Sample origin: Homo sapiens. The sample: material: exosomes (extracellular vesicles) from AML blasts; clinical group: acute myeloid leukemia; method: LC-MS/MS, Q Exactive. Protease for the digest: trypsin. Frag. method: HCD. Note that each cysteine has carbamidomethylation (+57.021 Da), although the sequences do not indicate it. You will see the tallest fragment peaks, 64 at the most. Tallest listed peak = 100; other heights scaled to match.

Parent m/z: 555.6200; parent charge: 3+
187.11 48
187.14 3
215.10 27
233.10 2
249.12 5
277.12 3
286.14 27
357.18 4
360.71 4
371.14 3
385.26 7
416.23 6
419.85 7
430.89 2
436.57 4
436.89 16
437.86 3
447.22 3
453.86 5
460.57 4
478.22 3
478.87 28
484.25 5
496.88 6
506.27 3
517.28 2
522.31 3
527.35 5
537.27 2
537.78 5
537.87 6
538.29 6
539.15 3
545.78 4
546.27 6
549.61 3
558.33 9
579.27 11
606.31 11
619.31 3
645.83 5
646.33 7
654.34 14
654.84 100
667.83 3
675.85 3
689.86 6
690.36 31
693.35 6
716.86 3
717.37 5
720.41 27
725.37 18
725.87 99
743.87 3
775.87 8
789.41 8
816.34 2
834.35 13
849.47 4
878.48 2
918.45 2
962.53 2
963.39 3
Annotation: y_4 at 478.22 | y_5 +T at 579.27 | y_7 +PL at 789.41 | y_8 +Q(+0.98) at 918.45 | y_9^2 +R at 537.78 | y_10^2 +H at 606.31 | y_11^2 +P at 654.84 | y_12^2 +A at 690.36 | y_12^3 at 460.57 | y_13^2 +A at 725.87 | y_13^3 at 484.25 | y_14^3 +V at 517.28 | b_2 +DV at 215.10 | b_3 +A at 286.14 | b_4 +A at 357.18 | y_11-H2O^2 at 645.83 | y_11-NH3^2 at 646.33 | y_13-H2O^2 at 716.86 | y_13-NH3^2 at 717.37 | a_2 at 187.11 | precursor-H2O^3 at 549.61
Leading candidate: DVAAPHRQ(+0.98)PLTSSER 99%
Chemical formula: C69H113N23O25 | Calculated monoisotopic mass: 1663.8278 Da | Cleavages seen: 10 of 14 | Organism: Homo sapiens | Order not fixed by the main ion series: P9-L10, S12-R15